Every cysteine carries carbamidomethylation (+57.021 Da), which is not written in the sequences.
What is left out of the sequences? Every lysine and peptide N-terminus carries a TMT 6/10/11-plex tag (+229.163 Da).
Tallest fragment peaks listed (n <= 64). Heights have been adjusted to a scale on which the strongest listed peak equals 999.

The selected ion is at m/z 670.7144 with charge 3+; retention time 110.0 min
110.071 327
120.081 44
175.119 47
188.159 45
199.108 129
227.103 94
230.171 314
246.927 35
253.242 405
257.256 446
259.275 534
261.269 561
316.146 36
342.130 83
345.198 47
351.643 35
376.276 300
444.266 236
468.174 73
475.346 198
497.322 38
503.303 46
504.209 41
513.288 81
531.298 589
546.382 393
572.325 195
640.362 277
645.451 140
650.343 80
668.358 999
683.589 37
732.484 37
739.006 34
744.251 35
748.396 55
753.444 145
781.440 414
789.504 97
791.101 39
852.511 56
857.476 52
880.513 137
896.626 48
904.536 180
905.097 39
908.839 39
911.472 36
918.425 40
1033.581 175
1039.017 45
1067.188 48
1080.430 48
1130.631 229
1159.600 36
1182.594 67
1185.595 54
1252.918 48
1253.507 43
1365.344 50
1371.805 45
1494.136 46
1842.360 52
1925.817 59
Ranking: {"VDSHLVPEDGSVAVK": "confident"}
Modified residues: only the fixed ones
Chemical formula: C83[13C]8H150N20[15N]2O28
Precursor error: +0.7 ppm
Bond coverage: 13 of 14
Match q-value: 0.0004
Protein match: SEC14-like protein 2 (MGAL_10B039695, A0A8B6CWH3)
Location: 397-411
Protein's organism: Mytilus galloprovincialis
Neutral mass: 2009.121 Da
Fragment assignments:
110.071 327 immonium H
120.081 44 ?
175.119 47 ?
188.159 45 ?
199.108 129 internal PE-CO
227.103 94 internal PE
230.171 314 tag ion
246.927 35 ?
253.242 405 ?
257.256 446 ?
259.275 534 ?
261.269 561 ?
316.146 36 ?
342.130 83 internal PED
345.198 47 ?
351.643 35 ?
376.276 300 y1
444.266 236 b2
468.174 73 ?
475.346 198 y2
497.322 38 ?
503.303 46 a3
504.209 41 ?
513.288 81 b3-H2O
531.298 589 b3
546.382 393 y3
572.325 195 ?
640.362 277 a4
645.451 140 y4
650.343 80 b4-H2O
668.358 999 b4
683.589 37 ?
732.484 37 y5
739.006 34 ?
744.251 35 ?
748.396 55 ?
753.444 145 a5
781.440 414 b5
789.504 97 y6
791.101 39 ?
852.511 56 a6
857.476 52 ?
880.513 137 b6
896.626 48 ?
904.536 180 y7
905.097 39 ?
908.839 39 ?
911.472 36 ?
918.425 40 ?
1033.581 175 y8
1039.017 45 ?
1067.188 48 ?
1080.430 48 ?
1130.631 229 y9
1159.600 36 ?
1182.594 67 ?
1185.595 54 ?
1252.918 48 ?
1253.507 43 ?
1365.344 50 ?
1371.805 45 ?
1494.136 46 ?
1842.360 52 ?
1925.817 59 ?

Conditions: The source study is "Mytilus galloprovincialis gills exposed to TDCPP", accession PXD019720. The sample under study is from Mytilus galloprovincialis. Conditions of this sample: run type: fraction series; material: gills; mixed conditions: control, solvent control (acetone) and TDCPP 10 µg/L at 7 and 28 days; extract: high pH reversed-phase peptide fraction; fraction: fraction 3. Protein digestion was performed with trypsin. For these measurements the instrument was LTQ Orbitrap Elite.